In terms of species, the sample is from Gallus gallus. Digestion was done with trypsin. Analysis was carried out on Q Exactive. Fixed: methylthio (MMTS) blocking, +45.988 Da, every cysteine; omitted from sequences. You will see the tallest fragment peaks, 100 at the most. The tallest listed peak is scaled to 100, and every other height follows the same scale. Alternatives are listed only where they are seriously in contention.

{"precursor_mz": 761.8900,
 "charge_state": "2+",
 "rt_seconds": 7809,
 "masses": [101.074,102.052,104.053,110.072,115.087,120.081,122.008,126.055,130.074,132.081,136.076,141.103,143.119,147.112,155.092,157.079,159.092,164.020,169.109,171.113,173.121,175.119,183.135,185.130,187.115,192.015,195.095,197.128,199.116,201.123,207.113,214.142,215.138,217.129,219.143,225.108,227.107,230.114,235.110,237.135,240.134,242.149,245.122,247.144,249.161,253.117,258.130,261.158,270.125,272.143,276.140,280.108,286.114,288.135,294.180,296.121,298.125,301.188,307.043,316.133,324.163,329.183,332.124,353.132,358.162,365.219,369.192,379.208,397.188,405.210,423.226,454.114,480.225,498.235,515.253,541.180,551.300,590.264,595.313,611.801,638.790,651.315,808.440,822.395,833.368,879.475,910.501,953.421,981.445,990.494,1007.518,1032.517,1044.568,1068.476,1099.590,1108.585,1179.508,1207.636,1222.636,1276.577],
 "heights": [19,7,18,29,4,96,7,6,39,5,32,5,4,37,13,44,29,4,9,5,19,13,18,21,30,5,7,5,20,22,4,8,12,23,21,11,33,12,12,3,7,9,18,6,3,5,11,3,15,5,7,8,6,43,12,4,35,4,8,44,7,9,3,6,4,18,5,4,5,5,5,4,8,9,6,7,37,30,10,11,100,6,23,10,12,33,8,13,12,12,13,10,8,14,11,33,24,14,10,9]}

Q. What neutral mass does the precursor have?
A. Mass (neutral) 1521.765 Da, computed as (m/z − 1.00728) × 2.

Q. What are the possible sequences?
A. {"EWVTQASGIWFAK": 0.99}

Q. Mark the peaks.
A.
120.081: imm. F
316.133: b2
288.135: a2
147.112: y1
551.300: y4
879.475: y8
1108.585: y10
159.092: imm. W
808.440: y7
201.123: y2-NH3
365.219: y3
1207.636: y11
1007.518: y9
990.494: y9-NH3
595.313: y11-H2O²⁺
329.183: int(VTQ)
498.235: b4-H2O
397.188: b3-H2O

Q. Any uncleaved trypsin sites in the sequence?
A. No site was missed.

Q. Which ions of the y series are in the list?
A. y1, y3, y4, y7, y8, y9, y10 and y11.